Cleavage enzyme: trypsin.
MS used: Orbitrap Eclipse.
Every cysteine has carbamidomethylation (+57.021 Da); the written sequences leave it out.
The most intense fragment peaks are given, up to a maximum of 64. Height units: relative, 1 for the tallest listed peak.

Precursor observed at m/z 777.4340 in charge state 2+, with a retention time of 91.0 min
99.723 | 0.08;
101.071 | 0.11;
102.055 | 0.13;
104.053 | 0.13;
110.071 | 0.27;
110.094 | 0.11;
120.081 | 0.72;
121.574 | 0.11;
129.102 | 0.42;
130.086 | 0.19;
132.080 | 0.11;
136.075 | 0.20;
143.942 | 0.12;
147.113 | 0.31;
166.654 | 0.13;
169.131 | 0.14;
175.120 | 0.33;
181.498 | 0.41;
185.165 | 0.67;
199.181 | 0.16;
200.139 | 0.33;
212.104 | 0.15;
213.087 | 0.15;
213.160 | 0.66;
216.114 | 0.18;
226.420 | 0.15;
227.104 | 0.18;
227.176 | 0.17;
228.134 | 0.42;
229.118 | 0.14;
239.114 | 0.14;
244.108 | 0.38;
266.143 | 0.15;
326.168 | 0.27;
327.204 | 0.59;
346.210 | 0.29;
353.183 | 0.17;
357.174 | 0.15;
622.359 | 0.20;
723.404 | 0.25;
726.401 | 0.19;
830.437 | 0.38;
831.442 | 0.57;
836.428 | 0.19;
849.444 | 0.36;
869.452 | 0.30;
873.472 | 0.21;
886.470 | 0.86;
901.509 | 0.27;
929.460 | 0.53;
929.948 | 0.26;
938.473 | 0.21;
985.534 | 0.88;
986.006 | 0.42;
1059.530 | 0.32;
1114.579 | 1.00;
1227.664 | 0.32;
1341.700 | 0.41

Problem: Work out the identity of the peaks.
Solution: {"147.113": "y(1)", "346.210": "y(4)", "622.359": "y(6)", "723.404": "y(7)", "886.470": "y(8)", "985.534": "y(9)", "1114.579": "y(10)", "1227.664": "y(11)", "1341.700": "y(12)", "213.160": "b(2)", "327.204": "b(3)", "129.102": "y(1)-18", "130.086": "y(1)-17", "200.139": "y(2)-18", "869.452": "y(8)-17", "185.165": "a(2)", "228.134": "internal LN", "229.118": "internal EV", "357.174": "internal NIE", "102.055": "E immonium", "136.075": "Y immonium"}

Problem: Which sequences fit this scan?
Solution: VLNIEVYTYLAGAK
Match probability: 0.99

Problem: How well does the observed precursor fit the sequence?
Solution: The calculated m/z equals 777.4323; accordingly, the error equals +2.2 ppm.